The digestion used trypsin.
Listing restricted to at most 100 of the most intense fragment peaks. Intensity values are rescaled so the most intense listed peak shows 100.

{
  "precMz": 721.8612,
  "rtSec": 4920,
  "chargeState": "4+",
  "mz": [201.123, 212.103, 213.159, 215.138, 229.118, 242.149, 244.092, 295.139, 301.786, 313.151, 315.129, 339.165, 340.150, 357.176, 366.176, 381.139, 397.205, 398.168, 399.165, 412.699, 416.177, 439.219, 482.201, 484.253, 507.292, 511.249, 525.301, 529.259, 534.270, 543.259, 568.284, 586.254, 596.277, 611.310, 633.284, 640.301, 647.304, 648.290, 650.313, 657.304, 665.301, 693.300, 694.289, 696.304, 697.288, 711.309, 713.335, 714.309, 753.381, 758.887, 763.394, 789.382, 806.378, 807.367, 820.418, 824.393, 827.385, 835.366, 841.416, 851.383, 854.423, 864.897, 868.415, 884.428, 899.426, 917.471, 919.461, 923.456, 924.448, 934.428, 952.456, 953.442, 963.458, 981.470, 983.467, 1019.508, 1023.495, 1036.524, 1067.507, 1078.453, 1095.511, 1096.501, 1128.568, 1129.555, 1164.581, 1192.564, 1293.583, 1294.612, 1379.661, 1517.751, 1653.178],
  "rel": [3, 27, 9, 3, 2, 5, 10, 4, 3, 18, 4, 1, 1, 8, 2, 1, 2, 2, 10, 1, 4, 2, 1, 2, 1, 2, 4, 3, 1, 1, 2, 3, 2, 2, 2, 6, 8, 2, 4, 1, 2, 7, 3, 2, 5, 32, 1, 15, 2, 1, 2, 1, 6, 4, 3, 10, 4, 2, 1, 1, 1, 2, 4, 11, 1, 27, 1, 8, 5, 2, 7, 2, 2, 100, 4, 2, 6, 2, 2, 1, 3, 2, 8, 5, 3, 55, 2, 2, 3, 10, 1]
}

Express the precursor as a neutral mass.
The expression (m/z − 1.00728) × 4 evaluates to 2883.416 Da.

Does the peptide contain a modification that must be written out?
Yes. Modification list: oxidation on M22.

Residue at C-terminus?
Lysine, written K.

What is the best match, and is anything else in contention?
VLPNTPWDIQLDQATPNPGIQM[+15.9949]YEK
Reliability: 99%

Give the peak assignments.
981.470,y8
1192.564,y10
711.309,internal PNTPWD
212.103,internal PN
917.471,y8-CH4SO
313.151,internal PNT
714.309,y5
884.428,y7
399.165,internal PWD
244.092,internal DQ
213.159,b2
357.176,internal DIQ
1128.568,y10-CH4SO
647.304,y11^2
923.456,b8
697.288,y5-NH3
242.149,internal IQ
315.129,internal DQA
525.301,b5
827.385,y6
416.177,internal DQAT
650.313,y5-CH4SO
295.139,internal PNT-H2O
820.418,y7-CH4SO
1095.511,y9
586.254,y4
201.123,internal DI-CO
439.219,y3
763.394,y6-CH4SO
596.277,internal PNTPW
366.176,internal PNPG
229.118,internal DI
963.458,y8-H2O
696.304,y5-H2O
1019.508,b9-NH3
543.259,internal PGIQM[+15.9949]
507.292,b5-H2O

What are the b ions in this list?
b2, b5 and b8.

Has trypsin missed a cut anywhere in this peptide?
It has none.

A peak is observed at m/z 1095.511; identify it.
For m/z 1095.511, the assignment is y9: the last 9 residues (NPGIQMYEK), charge 1+.